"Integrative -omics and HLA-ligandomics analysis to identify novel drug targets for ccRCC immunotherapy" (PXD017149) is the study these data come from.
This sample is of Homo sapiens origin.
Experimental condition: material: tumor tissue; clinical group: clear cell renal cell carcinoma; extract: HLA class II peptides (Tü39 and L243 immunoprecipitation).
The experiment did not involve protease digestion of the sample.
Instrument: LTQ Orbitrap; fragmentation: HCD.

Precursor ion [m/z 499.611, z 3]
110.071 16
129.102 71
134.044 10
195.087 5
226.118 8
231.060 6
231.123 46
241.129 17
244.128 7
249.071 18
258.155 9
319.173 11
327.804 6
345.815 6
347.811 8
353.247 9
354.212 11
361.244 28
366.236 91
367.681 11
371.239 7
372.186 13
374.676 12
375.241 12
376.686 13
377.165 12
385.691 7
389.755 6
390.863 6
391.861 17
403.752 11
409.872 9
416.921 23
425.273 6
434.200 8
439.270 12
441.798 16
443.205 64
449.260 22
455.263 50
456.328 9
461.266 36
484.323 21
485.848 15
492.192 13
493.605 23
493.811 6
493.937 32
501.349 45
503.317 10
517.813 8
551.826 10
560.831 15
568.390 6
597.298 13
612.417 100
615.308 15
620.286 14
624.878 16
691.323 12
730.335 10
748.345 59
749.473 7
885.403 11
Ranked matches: {"TRILKHGAKDKDD": 0.99}
Modified residues: none
Calculated monoisotopic mass: 1495.8107 Da
Intensity explained: 57%
Backbone bonds with an ion: 11 of 12
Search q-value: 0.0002
Observed mass: 1495.811 Da
Order not fixed by the main ion series: T1-R2
Identified fragments: 110.071 (Imm-H) | 134.044 (y1) | 195.087 (int(HG)) | 231.060 (y2-H2O) | 241.129 (b2-NH3) | 244.128 (int(KD)) | 249.071 (y2) | 258.155 (b2) | 354.212 (b3-NH3) | 366.236 (b6-H2O^2) | 371.239 (b3) | 372.186 (int(GAKD)) | 374.676 (y7^2) | 375.241 (b6^2) | 377.165 (y3) | 403.752 (b7^2) | 434.200 (y8-H2O^2) | 439.270 (b8^2) | 443.205 (y8^2) | 456.328 (a4) | 484.323 (b4) | 492.192 (y4) | 493.605 (precursor-H2O^3) | 493.937 (precursor-NH3^3) | 503.317 (b9^2) | 551.826 (b10-H2O^2) | 560.831 (b10^2) | 612.417 (b5) | 620.286 (y5) | 624.878 (b11^2) | 691.323 (y6) | 730.335 (y7-H2O) | 748.345 (y7) | 749.473 (b6) | 885.403 (y8)